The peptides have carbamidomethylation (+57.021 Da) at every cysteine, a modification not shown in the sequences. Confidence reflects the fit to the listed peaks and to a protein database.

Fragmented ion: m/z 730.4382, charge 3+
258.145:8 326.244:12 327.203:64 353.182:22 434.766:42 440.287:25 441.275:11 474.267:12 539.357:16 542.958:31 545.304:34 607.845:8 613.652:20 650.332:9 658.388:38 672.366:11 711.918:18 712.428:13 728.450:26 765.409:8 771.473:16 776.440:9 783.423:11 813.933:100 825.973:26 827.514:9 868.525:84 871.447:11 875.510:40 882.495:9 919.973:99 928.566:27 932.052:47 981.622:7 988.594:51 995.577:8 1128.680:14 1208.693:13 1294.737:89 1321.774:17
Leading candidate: NVILVVEKPSELPLIAEVAR
Confidence: very strong
PTMs: none
Molecular formula: C100H173N25O29
Monoisotopic mass: 2188.2831 Da
Share of listed intensity explained: 59%
Observed mass: 2188.293 Da
Labelled peaks:
mz,ion
1294.737,y12
868.525,y8
327.203,b3
988.594,y18(2+)
932.052,y17(2+)
434.766,y8(2+)
875.510,y16(2+)
658.388,y6
545.304,y5
825.973,y15(2+)
440.287,b4
711.918,y13(2+)
1321.774,b12
771.473,y7
539.357,b5
1208.693,b11
326.244,int(VIL)
474.267,y4
776.440,y14(2+)
258.145,int(EK)
Probably mixed in: MAQSLTVPLLVMR (2+), giving y6 728.450, y7 827.514, y8 928.566, y10 1128.680

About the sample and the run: Derived from Myxococcus xanthus DK 1622. Sample details: strain: DK1622 background; material: cells. The digest was prepared with trypsin. These are HCD spectra acquired on Orbitrap Exploris 480.